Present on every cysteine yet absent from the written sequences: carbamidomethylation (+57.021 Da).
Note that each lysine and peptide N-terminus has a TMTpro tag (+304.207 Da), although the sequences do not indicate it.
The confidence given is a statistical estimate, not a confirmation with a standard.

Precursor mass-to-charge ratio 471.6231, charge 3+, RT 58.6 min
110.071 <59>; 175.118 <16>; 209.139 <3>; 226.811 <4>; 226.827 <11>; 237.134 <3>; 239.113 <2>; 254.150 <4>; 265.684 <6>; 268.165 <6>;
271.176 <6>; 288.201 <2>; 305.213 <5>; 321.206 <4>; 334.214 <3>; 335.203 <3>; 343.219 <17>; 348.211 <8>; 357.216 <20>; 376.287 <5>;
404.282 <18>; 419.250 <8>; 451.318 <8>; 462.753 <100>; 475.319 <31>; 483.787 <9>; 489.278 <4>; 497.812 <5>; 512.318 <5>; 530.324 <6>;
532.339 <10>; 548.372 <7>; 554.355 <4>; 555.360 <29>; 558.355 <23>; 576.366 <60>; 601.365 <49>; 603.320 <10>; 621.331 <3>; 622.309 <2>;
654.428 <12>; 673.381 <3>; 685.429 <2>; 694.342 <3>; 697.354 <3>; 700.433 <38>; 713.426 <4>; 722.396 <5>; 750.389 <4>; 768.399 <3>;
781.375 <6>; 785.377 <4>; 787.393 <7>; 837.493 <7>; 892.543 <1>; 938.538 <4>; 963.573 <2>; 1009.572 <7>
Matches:
1. VATHVAT[+27.9949]ILR | 0.90
PTMs: formylation on T7; Molecular formula: C57[13C]7H110N16[15N]2O17; Theoretical neutral mass: 1411.8472 Da; Mass error: +0.2 ppm; Matched intensity: 58%; Bonds covered: 8 of 9; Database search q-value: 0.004; Protein: Large ribosomal subunit protein uL13 (rplM, Q6MQH5); Observed mass: 1411.847 Da; Stretches of unproven order: T7-I8
Interpreted peaks: 175.118 is y1 +R | 288.201 is y2 +L | 530.324 is y4 +T[+27.9949]I | 601.365 is y5 +A | 700.433 is y6 +V | 837.493 is y7 +H | 419.250 is y7^2 | 938.538 is y8 +T | 1009.572 is y9 +A | 404.282 is b1 +V | 475.319 is b2 +A | 576.366 is b3 +T | 713.426 is b4 +H | 357.216 is b4^2 | 271.176 is y2-NH3 | 512.318 is y4-H2O | 558.355 is b3-H2O | 348.211 is b4-H2O^2 | 376.287 is a1 | 548.372 is a3 | 685.429 is a4 | 209.139 is internal HV-CO | 237.134 is internal HV | 239.113 is internal TH | 110.071 is imm H | 305.213 is whole tag

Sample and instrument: Enzyme: trypsin. The mass spectrometer was Orbitrap Fusion Lumos.